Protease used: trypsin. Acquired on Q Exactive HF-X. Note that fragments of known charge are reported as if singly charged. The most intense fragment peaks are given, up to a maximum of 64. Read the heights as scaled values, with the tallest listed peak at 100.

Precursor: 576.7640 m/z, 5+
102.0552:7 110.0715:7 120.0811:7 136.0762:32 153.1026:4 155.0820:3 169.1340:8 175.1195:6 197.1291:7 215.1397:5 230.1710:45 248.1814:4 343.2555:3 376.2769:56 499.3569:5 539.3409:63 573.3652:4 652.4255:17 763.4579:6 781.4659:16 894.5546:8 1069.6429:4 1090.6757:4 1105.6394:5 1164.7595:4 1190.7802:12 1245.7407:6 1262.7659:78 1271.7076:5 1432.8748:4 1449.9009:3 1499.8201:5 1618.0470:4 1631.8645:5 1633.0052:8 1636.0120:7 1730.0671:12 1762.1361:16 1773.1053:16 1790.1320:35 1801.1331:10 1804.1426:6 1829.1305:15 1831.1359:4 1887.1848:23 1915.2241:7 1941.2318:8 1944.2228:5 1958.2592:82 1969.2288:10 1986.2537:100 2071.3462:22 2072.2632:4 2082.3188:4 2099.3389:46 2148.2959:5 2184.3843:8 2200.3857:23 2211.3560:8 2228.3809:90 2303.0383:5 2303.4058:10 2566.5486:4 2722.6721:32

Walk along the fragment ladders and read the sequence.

Precursor m/z = 576.7640, charge = 5+, neutral mass = 2878.784 Da.

y series read C-terminus first; origin at water plus a proton (19.018):
y1 376.2769: +357.2591 = K(+229.16)
y2 539.3409: +163.0640 = Y
y3 652.4255: +113.0846 = L/I
y4 781.4659: +129.0404 = E
y5 894.5546: +113.0887 = L/I
y7 1090.6757: +196.1211 = possibly P + V (order not shown)
y? 1618.0470: +527.3713 = a gap that this step does not resolve
Delta (MH+ - last y): 1261.74 = a gap that this step does not resolve

From a start of one proton (1.007), the b ions read from the N-terminal end:
b1 343.2555: +342.2482 = L/I with the terminal +229.16
b2 499.3569: +156.1014 = R
b? 1262.7659: +763.4090 = a gap that this step does not resolve
b? 1432.8748: +170.1089 = possibly A + V, or G + L/I (order not shown)
b? 1790.1320: +357.2572 = K(+229.16)
b? 1887.1848: +97.0528 = P
b? 1986.2537: +99.0689 = V
b? 2099.3389: +113.0852 = L/I
b? 2228.3809: +129.0420 = E
Gap between the last b ion and the whole peptide (MH+, less water): 633.40 = a gap that this step does not resolve

Putting the steps together: (+229.16)-LR(763.4090 Da)(170.1089 Da)K(+229.16)PVLELYK(+229.16). This is not a full sequence. L = Leu or Ile.

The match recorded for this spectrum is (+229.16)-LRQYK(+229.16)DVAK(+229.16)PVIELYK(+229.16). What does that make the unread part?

QYK(+229.16)D weighs 763.407, for the gap of 763.4090.
VA weighs 170.106, for the gap of 170.1089.
The peptide's calculated mass is 2878.782 Da.

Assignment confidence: 0.99
Fragment ions:
E immonium: 102.0552
Y immonium: 136.0762
internal PV-28: 169.1340
internal PV: 197.1291
intact tag: 230.1710
b1: 343.2555
y1: 376.2769
b2: 499.3569
y2: 539.3409
precursor-17^5: 573.3652
y3: 652.4255
y4-18: 763.4579
y4: 781.4659
y5: 894.5546
y7: 1090.6757
b6-17: 1245.7407
b6: 1262.7659
b8: 1432.8748
y10: 1618.0470
a9: 1762.1361
b9-17: 1773.1053
b9: 1790.1320
b10: 1887.1848
a11: 1958.2592
b11-17: 1969.2288
b11: 1986.2537
a12: 2071.3462
b12-17: 2082.3188
b12: 2099.3389
a13: 2200.3857
b13-17: 2211.3560
b13: 2228.3809